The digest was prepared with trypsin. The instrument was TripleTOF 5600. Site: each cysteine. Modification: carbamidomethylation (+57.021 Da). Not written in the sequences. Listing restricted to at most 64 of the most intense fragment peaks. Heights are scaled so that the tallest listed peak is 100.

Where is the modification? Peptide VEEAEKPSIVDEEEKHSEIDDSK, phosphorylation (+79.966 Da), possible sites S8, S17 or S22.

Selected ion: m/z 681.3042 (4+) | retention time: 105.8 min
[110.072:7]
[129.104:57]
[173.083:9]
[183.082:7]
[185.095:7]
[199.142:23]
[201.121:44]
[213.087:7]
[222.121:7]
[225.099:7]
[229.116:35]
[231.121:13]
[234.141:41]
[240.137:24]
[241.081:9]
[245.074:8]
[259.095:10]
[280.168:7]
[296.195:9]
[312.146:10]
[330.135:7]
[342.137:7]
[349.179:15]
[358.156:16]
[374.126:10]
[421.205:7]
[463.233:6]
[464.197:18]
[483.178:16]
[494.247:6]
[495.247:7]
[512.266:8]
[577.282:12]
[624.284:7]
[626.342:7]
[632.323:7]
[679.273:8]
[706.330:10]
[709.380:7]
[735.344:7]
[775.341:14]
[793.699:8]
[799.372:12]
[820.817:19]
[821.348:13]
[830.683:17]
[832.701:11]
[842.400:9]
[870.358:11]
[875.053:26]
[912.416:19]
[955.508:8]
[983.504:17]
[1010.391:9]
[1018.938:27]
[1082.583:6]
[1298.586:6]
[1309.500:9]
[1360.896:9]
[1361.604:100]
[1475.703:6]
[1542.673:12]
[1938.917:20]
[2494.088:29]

On the basis of y2 at 234.141, y4 at 464.197 and y5 at 577.282, the site that fits is S17, not S22. Looking at y13^2+ at 820.817, y14^2+ at 870.358 and b9 at 983.504, the match is with S17, not with S8. The modification is assigned to S17: VEEAEKPSIVDEEEKHS(+79.97)EIDDSK.

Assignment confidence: 0.99
Fragment ions:
- 234.141: y2
- 464.197: y4
- 577.282: y5
- 706.330: y6
- 1010.391: y8
- 820.817: y13^2+
- 870.358: y14^2+
- 1018.938: y17^2+
- 2494.088: y21
- 875.053: y22^3+
- 229.116: b2
- 358.156: b3
- 983.504: b9
- 1082.583: b10
- 129.104: y1-18
- 775.341: y7-98
- 912.416: y8-98
- 1298.586: y11-98
- 1542.673: y13-98
- 1938.917: y17-98
- 201.121: a2
- 955.508: a9
- 1361.604: parent^2+
- 245.074: DE internal
- 110.072: Imm-H